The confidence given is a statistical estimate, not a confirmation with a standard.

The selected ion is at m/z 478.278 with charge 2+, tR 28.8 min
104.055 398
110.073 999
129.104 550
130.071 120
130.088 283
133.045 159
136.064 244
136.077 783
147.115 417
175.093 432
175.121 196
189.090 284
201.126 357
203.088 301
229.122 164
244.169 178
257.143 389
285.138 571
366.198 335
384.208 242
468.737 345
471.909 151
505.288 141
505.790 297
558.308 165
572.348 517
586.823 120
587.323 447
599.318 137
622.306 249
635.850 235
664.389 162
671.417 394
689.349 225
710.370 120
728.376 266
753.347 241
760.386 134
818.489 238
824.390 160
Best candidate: HFVPAGTVK
Conf.: 99%
Formula: C45H70N12O11
Share of listed intensity explained: 42%
Backbone bonds with an ion: 5 of 8
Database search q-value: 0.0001
Protein: MptD family putative ECF transporter S component (RAK27_16175, A0AAW9JTL2)
Protein's organism: Carnobacterium maltaromaticum
Annotated peaks: imm(H) 110.073, y1-H2O 129.104, y1-NH3 130.088, y1 147.115, a2 257.143, b2 285.138, b3-H2O 366.198, b3 384.208, y6 572.348, y7 671.417, b7 710.370, y8 818.489

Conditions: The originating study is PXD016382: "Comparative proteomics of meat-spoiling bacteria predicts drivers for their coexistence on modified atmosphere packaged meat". Sample details: material: bacterial cells; medium: meat simulation medium; time: exponential growth phase. Digestion protease: trypsin. Data were collected with HCD fragmentation on Q Exactive HF-X.